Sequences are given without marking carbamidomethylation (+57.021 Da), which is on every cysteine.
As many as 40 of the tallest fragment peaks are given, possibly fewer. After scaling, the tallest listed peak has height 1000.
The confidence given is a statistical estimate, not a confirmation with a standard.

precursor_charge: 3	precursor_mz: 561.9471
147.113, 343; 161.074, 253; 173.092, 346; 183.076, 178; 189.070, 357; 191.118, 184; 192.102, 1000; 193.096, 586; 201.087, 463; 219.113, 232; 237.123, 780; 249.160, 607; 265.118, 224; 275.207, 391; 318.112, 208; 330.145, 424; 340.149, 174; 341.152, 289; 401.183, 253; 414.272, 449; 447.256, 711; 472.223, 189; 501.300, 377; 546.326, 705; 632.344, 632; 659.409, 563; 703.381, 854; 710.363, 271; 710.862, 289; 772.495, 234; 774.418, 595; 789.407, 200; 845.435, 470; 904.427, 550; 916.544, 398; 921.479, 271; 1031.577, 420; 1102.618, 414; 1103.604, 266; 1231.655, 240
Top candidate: YTGMEADGSLLVGDKK, 0.99
Calculated monoisotopic mass: 1682.8185 Da
Precursor mass error: +0.6 ppm
Share of listed intensity explained: 38%
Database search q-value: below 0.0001
Protein match: Biotin--synthetase (birA, Q6MJL2)
Residues: 230-245
Species: Bdellovibrio bacteriovorus
Neutral mass: 1682.819 Da
Order not shown by the fragments: Y1-T2, G3-M4, G8-S9, G13-D14
Peak annotations: 147.113 y1, 237.123 a2, 265.118 b2, 275.207 y2, 318.112 int. GME, 447.256 y4, 546.326 y5, 659.409 y6, 710.363 y14 2+, 710.862 y14 2+ isotope, 772.495 y7, 916.544 y9, 1031.577 y10, 1102.618 y11, 1231.655 y12

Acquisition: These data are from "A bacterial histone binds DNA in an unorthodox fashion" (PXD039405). Conditions of this sample: organism: Bdellovibrio bacteriovorus; material: cells; extract: whole cell extract; method: Q Exactive, HCD, 120 min gradient. Peptides were generated by digestion with trypsin. The data were collected using HCD fragmentation.